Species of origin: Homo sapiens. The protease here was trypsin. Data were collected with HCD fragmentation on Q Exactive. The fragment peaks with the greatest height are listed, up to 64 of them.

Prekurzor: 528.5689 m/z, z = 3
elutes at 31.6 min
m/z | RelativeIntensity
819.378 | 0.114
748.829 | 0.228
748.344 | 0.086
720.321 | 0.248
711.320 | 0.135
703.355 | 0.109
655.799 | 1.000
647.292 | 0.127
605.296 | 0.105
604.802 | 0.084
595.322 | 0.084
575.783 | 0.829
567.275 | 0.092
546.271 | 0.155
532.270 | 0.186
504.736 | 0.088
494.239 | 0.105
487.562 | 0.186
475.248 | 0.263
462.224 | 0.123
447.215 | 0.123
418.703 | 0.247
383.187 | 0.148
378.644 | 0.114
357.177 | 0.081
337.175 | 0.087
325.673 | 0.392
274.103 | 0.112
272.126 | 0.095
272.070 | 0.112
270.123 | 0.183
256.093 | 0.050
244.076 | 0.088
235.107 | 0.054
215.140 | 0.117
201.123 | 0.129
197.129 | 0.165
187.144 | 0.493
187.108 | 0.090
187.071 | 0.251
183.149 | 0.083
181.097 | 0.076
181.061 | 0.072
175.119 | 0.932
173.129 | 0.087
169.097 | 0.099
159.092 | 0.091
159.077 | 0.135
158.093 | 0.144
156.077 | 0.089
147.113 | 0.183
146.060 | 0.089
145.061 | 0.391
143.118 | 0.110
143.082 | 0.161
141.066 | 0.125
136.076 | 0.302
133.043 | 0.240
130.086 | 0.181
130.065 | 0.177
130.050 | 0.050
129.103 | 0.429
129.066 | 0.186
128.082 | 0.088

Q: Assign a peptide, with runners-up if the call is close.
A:
#1 SGEC[Carbamidomethyl]SNLADRGFDR [confident]

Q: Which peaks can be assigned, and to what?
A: 133.04 [immonium C(cam)]; 145.06 [b2]; 158.09 [y1-NH3]; 159.08 [internal GE-CO]; 175.12 [y1]; 187.07 [internal GE]; 256.09 [b3-H2O]; 274.10 [b3]; 325.67 [y5(2+)]; 383.19 [y6(2+)]; 418.70 [y7(2+)]; 475.25 [y8(2+)]; 494.24 [y4]; 532.27 [y9(2+)]; 567.28 [y10-NH3(2+)]; 575.78 [y10(2+)]; 647.29 [y11-NH3(2+)]; 655.80 [y11(2+)]; 711.32 [y12-H2O(2+)]; 720.32 [y12(2+)]; 748.34 [y6-NH3]; 748.83 [y13(2+)]; 819.38 [y7-NH3]